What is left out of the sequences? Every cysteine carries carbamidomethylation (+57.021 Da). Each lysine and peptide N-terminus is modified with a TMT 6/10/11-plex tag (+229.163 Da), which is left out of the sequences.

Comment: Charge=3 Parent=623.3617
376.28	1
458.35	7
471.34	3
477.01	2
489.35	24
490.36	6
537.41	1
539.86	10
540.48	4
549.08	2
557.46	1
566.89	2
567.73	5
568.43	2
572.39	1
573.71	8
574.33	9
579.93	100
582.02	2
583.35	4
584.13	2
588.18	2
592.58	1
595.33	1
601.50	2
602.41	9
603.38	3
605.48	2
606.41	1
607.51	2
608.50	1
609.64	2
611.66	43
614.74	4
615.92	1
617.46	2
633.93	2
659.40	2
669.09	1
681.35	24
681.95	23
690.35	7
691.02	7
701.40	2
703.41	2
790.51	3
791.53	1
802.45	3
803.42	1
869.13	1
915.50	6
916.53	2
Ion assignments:
458.35: b6++
471.34: y2-H2O
489.35: y2
490.36: y2 iso1
539.86: b7++
574.33: b8-H2O++
583.35: b8++
602.41: y3
603.38: y3 iso1
681.35: b10-H2O++
690.35: b10++
790.51: y5
791.53: y5 iso1
802.45: b5
803.42: b5 iso1
915.50: b6
916.53: b6 iso1
Rank 1: SQIDELYSTIKI [90%]
Chemical formula: C79[13C]8H144N16[15N]2O26
Precursor error: -4.0 ppm
Explained intensity: 34%
From protein: Long-chain-fatty-acid--CoA ligase 1 (Acsl1, P18163)
Residues: 688-699
Protein's organism: Rattus norvegicus
Residues the ladder does not order: S1-E5, K11-I12

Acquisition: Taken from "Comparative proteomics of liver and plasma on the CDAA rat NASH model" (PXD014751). Organism: Rattus norvegicus. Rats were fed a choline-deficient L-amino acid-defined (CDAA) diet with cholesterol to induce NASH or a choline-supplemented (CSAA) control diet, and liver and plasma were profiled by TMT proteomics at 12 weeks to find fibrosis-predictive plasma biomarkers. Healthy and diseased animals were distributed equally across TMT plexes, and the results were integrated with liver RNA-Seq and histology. Conditions of this sample: strain: Han Wistar (RjHan:WI); time: 12 weeks on diet; diet: CDAA and CSAA animals mixed in one TMT plex. Protein cleavage by trypsin. Spectra from Orbitrap Fusion Lumos, fragmentation method CID. Fragment m/z values are accurate only to about 0.5.